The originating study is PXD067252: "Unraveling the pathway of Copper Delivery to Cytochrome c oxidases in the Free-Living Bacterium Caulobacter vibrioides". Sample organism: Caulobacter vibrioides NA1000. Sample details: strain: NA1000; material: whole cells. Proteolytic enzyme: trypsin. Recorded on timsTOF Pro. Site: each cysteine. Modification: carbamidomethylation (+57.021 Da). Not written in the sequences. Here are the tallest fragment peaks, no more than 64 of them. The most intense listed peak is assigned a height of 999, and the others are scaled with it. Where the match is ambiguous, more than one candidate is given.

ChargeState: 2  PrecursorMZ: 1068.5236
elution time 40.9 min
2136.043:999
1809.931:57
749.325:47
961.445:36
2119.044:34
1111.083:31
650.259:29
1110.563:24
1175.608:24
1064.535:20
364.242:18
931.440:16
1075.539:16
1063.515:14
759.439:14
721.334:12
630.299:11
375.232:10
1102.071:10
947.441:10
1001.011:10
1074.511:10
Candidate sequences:
- YYHDAVSLILCEPLSAER, 0.90
Modified residues: only the fixed ones | Chemical formula: C95H146N24O30S | Precursor error: -1.4 ppm | Backbone bonds with an ion: 5 of 17 | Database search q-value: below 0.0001 | From protein: FkbM methyltransferase family protein (CCNA_01165, A0A0H3C7G3) | Position in protein: 469-486 | Organism: Caulobacter vibrioides | Observed mass: 2135.033 Da | Residues the ladder does not order: H3-A5, S7-I9, C11-R18
Peak identities: b5 = 650.259 | a6 = 721.334 | b6 = 749.325 | b8-H2O = 931.440 | y8 = 961.445 | y9 = 1074.511 | b10 = 1175.608 | y16 = 1809.931 | parent = 2136.043